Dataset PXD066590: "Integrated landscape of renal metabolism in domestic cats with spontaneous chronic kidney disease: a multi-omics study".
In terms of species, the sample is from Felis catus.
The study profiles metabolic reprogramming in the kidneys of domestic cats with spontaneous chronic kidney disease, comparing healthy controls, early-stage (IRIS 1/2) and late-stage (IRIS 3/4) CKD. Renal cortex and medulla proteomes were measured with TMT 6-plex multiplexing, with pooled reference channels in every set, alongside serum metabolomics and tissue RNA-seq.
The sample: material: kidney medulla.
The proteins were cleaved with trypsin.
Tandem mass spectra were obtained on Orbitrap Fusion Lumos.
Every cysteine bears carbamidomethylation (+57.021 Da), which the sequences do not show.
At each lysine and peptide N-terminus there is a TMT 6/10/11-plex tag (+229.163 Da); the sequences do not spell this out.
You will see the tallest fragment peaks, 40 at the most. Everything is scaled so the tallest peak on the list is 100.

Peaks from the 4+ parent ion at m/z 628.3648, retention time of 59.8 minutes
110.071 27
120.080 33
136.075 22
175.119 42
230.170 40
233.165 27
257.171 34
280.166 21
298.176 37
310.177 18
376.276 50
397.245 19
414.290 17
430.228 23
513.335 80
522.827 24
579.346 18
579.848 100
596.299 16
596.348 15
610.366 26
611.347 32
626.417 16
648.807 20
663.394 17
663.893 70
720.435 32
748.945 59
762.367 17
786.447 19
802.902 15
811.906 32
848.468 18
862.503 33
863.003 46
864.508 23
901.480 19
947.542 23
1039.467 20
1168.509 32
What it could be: {"QVKETNPALGIDCLHK": "99%"}
Formula: C102[13C]12H191N26[15N]3O31S; Backbone bonds with an ion: 10 of 15; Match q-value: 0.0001; Species: Felis catus; Neutral mass: 2509.430 Da
Peak identities:
110.071 27 imm H
120.080 33 ?
136.075 22 ?
175.119 42 ?
230.170 40 whole tag
233.165 27 ?
257.171 34 y2^2+
280.166 21 ?
298.176 37 ?
310.177 18 ?
376.276 50 y1
397.245 19 ?
414.290 17 ?
430.228 23 ?
513.335 80 y2
522.827 24 b5^2+
579.346 18 ?
579.848 100 b6^2+
596.299 16 ?
596.348 15 ?
610.366 26 ?
611.347 32 ?
626.417 16 y3
648.807 20 ?
663.394 17 ?
663.893 70 b8^2+
720.435 32 b9^2+
748.945 59 b10^2+
762.367 17 ?
786.447 19 y4
802.902 15 ?
811.906 32 ?
848.468 18 ?
862.503 33 ?
863.003 46 b12^2+
864.508 23 ?
901.480 19 y5
947.542 23 ?
1039.467 20 ?
1168.509 32 ?